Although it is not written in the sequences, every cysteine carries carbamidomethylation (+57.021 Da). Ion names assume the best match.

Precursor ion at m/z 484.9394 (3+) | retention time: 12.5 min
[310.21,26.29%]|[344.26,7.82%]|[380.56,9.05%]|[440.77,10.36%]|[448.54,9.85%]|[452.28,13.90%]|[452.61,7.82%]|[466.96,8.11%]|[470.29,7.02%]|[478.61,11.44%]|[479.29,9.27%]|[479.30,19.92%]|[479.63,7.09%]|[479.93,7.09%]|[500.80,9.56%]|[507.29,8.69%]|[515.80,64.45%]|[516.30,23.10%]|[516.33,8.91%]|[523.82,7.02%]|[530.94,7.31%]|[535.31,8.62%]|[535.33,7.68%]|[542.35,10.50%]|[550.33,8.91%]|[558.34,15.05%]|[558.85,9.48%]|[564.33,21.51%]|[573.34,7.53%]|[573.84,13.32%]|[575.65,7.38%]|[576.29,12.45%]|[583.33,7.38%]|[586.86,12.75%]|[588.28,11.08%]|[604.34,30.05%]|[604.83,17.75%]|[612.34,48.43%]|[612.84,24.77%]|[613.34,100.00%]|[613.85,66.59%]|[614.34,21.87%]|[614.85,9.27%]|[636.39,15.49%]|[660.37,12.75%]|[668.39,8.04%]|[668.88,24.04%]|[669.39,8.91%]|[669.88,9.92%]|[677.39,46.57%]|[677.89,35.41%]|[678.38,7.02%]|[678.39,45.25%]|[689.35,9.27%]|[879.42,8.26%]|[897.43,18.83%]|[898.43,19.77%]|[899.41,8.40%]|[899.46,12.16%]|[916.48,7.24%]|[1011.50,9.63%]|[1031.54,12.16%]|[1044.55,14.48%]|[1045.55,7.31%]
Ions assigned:
310.21  y2 +KY
897.43  y8
380.56  y10+++ +KI
677.39  y12++ +KS
452.28  y12+++
916.48  b9
515.80  b10++ +N
344.26  b10+++
636.39  b12++ +IK
604.34  y11-H2O++
613.34  y11++ or b6
479.30  prec-H2O+++
Candidate sequences: {"VKSKIGSTDNIKY": 0.99}
Modified residues: none; Calculated mass: 1451.7984 Da; Mass error: -1.4 ppm; Bond coverage: 7 of 12; Protein match: Microtubule-associated protein 2 (MAP2, P11137); Position in protein: 1673-1685; Taxon: Homo sapiens; Precursor neutral mass: 1451.796 Da; Cleavage: one end was not made by the enzyme

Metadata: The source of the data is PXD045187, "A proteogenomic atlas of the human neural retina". Sample origin: Homo sapiens. Experimental condition: material: neural retina; clinical group: healthy (no visual impairment). Digestion: chymotrypsin. The peptides were measured on timsTOF Pro 2. Low-resolution MS/MS; allow 0.5 m/z on fragment masses.